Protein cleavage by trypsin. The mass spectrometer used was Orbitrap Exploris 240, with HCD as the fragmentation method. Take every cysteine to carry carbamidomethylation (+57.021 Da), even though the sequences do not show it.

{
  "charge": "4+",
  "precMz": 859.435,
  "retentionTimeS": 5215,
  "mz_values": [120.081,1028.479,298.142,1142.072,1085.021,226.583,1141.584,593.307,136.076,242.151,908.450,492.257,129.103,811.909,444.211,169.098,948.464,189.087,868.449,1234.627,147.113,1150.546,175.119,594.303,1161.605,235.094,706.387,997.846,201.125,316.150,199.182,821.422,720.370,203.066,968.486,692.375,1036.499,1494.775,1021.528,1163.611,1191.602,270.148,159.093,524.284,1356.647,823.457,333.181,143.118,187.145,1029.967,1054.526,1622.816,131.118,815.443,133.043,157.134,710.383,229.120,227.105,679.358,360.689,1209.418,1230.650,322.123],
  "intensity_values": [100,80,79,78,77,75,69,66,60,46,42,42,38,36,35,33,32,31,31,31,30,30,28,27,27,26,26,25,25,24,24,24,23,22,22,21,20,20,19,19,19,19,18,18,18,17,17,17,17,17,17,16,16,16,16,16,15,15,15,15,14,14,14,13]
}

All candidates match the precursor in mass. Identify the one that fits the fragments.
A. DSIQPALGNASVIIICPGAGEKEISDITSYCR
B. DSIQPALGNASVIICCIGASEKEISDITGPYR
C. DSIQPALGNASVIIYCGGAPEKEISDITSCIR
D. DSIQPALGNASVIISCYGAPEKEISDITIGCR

The answer is B. The b and y ion matches total 10 for A, 20 for B, 10 for C and 10 for D.

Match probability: 0.99
Peak identities: 133.043 immonium C(cam) | 136.076 immonium Y | 169.098 internal-PA | 175.119 y(1) | 201.125 internal-SI | 203.066 b(2) | 229.120 internal-DI | 242.151 internal-IQ | 298.142 b(3)-H2O | 316.150 b(3) | 444.211 b(4) | 492.257 y(4) | 524.284 internal-PALGNA | 593.307 y(5) | 706.387 y(6) | 811.909 y(15)++ | 821.422 y(7) | 868.449 y(16)++ | 908.450 y(8) | 948.464 y(17)++ | 997.846 y(28)+++ | 1021.528 y(9) | 1028.479 y(18)++ | 1036.499 b(11)-H2O | 1054.526 b(11) | 1085.021 y(19)++ | 1141.584 y(20)++ | 1234.627 y(22)++ | 1356.647 b(26)-NH3++ | 1622.816 y(15)